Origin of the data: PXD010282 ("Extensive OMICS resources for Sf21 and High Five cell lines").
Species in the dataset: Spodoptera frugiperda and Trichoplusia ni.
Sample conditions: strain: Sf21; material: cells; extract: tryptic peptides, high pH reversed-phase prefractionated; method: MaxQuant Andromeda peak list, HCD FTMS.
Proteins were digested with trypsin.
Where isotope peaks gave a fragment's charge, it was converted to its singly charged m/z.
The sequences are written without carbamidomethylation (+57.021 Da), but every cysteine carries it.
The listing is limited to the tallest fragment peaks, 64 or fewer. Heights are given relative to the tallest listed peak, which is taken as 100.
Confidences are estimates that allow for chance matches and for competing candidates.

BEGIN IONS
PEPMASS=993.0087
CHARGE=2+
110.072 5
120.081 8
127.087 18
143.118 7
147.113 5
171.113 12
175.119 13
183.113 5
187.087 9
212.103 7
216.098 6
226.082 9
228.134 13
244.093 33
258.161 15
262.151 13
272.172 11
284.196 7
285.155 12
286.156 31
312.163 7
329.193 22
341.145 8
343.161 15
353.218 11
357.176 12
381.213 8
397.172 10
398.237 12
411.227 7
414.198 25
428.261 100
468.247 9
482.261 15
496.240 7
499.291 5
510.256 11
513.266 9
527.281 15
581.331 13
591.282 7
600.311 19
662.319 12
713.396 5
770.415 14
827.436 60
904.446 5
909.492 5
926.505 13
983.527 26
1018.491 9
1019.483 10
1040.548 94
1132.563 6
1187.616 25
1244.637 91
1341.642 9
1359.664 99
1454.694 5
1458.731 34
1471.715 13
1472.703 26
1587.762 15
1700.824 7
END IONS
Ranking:
* LGLNEVN[+0.9840]GFGGVGGIGDVGPR | almost certain
Formula: C86H137N25O29
Theoretical neutral mass: 1984.0014 Da
Cleavages seen: 18 of 20
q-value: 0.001
Protein match: Brain tumor protein (LOC118263815, A0A2H1W710)
Neutral mass: 1984.003 Da
Peak identities: 428.261 (y4), 1359.664 (y15), 1040.548 (y12), 1244.637 (y14), 827.436 (y9), 1458.731 (y16), 244.093 (NE internal), 983.527 (y11), 1187.616 (y13), 414.198 (GLNE internal), 329.193 (y3), 600.311 (y6), 527.281 (b5), 1587.762 (y17), 343.161 (NEV internal), 770.415 (y8), 926.505 (y10), 228.134 (LN internal), 175.119 (y1), 357.176 (LNE internal), 171.113 (b2), 398.237 (b4), 285.155 (GLN internal), 272.172 (y2), 510.256 (b5-NH3), 1341.642 (y15-H2O), 226.082 (NE-H2O internal), 120.081 (immonium F), 381.213 (b4-NH3), 312.163 (y3-NH3), 143.118 (a2), 284.196 (b3), 216.098 (NE-CO internal), 713.396 (y7), 499.291 (a5)